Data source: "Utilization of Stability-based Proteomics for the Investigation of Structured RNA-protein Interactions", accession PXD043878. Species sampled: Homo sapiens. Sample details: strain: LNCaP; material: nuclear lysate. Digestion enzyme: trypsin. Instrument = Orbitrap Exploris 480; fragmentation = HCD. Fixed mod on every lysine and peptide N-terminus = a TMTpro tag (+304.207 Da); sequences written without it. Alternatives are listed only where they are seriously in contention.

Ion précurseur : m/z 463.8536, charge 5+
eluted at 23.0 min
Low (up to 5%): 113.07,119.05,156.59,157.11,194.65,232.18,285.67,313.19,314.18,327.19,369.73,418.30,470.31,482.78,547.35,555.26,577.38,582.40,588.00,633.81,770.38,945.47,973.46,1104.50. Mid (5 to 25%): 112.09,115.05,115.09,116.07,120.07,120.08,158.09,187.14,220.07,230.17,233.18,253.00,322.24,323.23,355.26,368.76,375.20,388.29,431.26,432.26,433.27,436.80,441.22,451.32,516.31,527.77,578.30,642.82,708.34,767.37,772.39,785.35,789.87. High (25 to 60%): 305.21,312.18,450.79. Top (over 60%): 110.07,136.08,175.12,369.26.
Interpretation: KYMETLRTENEHR
Confidence: confident, 99%
Could also be: n/a
Formula: C87[13C]14H165N25[15N]4O30S; Matched intensity: 63%; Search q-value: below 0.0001; Taxon: Homo sapiens; Measured neutral mass: 2314.232 Da; Order taken from the database: L6-R7, T8-E9
Fragment matches:
| m/z | ion |
|---|---|
| 175.12 | y1 |
| 312.18 | y2 |
| 156.59 | y2^2+ |
| 441.22 | y3 |
| 555.26 | y4 |
| 785.35 | y6 |
| 527.77 | y8^2+ |
| 578.30 | y9^2+ |
| 642.82 | y10^2+ |
| 708.34 | y11^2+ |
| 789.87 | y12^2+ |
| 369.26 | b1^2+ |
| 450.79 | b2^2+ |
| 516.31 | b3^2+ |
| 157.11 | y1-H2O |
| 158.09 | y1-NH3 |
| 633.81 | y10-H2O^2+ |
| 110.07 | immonium H |
| 112.09 | immonium R-NH3 |
| 136.08 | immonium Y |
| 305.21 | tag ion |